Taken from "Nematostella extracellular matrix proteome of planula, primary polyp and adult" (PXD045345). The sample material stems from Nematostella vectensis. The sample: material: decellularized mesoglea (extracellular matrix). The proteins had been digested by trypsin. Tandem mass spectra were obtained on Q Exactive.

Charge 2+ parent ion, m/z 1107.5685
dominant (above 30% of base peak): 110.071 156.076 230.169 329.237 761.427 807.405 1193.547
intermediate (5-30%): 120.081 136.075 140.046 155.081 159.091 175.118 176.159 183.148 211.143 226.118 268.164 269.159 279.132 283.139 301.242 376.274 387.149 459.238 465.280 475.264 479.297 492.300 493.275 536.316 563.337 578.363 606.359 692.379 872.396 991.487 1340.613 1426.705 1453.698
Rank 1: [+229.1629]-VYAEDPSSDFLPGAGPLLH 0.99
Modifications: a TMT 6/10/11-plex tag on the N-terminus; Molecular formula: C99[13C]4H153N22[15N]O31; Monoisotopic mass: 2213.1207 Da; Precursor error: +0.8 ppm; Explained intensity: 84%; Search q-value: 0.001; Neutral mass: 2213.122 Da; Specificity: one end was not made by the enzyme
Peak labels:
110.071: imm H
120.081: imm F
136.075: imm Y
155.081: internal PG
156.076: y1
183.148: internal LP-CO
211.143: internal LP
226.118: internal PGA
230.169: cleaved tag
268.164: internal LPG
269.159: y2
283.139: internal PGAG
301.242: a1
329.237: b1
387.149: internal DPSS
479.297: y4
492.300: b2
493.275: internal PGAGPL
536.316: y5
563.337: b3
692.379: b4
761.427: y8
807.405: b5
991.487: b7
1193.547: b9
1340.613: b10
1453.698: b11